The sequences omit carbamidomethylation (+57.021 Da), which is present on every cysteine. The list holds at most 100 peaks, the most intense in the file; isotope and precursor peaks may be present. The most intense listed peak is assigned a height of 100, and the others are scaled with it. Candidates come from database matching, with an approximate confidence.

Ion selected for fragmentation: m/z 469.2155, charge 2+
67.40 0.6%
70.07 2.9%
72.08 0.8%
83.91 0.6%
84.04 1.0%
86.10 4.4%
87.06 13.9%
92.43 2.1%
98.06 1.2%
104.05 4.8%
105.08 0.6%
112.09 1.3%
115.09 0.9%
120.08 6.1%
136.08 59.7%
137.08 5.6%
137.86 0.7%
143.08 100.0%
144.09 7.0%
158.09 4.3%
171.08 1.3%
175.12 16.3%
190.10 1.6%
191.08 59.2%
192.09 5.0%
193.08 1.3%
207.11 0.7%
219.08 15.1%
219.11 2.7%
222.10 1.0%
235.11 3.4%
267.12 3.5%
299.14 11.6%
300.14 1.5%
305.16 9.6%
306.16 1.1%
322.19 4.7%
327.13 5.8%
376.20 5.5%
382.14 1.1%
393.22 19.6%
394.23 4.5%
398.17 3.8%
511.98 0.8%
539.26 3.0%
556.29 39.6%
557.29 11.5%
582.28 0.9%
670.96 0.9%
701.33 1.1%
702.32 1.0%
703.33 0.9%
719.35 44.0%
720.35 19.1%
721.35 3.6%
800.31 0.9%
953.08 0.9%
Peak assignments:
m/z 175.12: y1
m/z 322.19: y2
m/z 393.22: y3
m/z 556.29: y4
m/z 719.35: y5
m/z 219.08: b2
m/z 382.14: b3
m/z 158.09: y1-17
m/z 305.16: y2-17
m/z 376.20: y3-17
m/z 539.26: y4-17
m/z 702.32: y5-17
m/z 191.08: a2
m/z 207.11: int(YA-28)
m/z 219.11: int(AF)
m/z 235.11: int(YA)
m/z 299.14: int(YY-28)
m/z 327.13: int(YY)
m/z 398.17: int(YYA)
m/z 104.05: imm(M)
m/z 112.09: imm(R-17)
m/z 120.08: imm(F)
m/z 136.08: imm(Y)
m/z 137.08: imm(Y) iso1
m/z 192.09: a2 iso1
m/z 300.14: int(YY-28) iso1
m/z 306.16: y2-17 iso1
m/z 394.23: y3 iso1
m/z 557.29: y4 iso1
m/z 703.33: y5-17 iso1
m/z 720.35: y5 iso1
m/z 721.35: y5 iso2
Proposed peptide: SMYYAFR, firm
Modifications: none; Calculated monoisotopic mass: 936.4164 Da; Mass error: +0.1 ppm; Share of listed intensity explained: 71%; Bonds covered: 5 of 6; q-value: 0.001; Organism: Helicobacter pylori; Observed mass: 936.416 Da

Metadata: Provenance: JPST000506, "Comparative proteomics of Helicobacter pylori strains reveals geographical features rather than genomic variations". Sample conditions: organism: Helicobacter pylori. Cleavage enzyme: trypsin.